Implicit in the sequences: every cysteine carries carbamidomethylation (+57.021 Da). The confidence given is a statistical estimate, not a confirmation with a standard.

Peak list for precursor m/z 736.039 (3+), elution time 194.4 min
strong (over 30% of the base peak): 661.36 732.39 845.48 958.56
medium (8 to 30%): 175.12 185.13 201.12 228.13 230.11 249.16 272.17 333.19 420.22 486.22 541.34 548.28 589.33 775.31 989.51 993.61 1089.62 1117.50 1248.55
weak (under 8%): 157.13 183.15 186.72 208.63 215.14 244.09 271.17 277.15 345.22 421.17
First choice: VQDSTDEITQMILALQSGTR
Confidence: 0.99
Modified residues: none | Theoretical neutral mass: 2205.0947 Da | Bond coverage: 11 of 19 | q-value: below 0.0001 | Source protein: Probable chemotaxis transducer (PA2867, Q9HZX9) | Residues: 369-388
Matched peaks:
845.48,y8
732.39,y7
661.36,y6
958.56,y9
548.28,y5
228.13,b2
230.11,int. TQ
420.22,y4
775.31,b7
1089.62,y10
1117.50,b10
175.12,y1
333.19,y3
1248.55,b11
185.13,int. LA
244.09,int. QD
215.14,int. IT
157.13,int. LA-CO

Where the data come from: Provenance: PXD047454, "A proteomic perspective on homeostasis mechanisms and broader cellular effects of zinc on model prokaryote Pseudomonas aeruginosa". This sample is of Pseudomonas aeruginosa PAO1 origin. Conditions of this sample: material: cells; medium: M9 minimal medium; time: 16 h (mid-log phase). Peptides were produced with trypsin as the protease. Measurements were performed with Q Exactive as the instrument.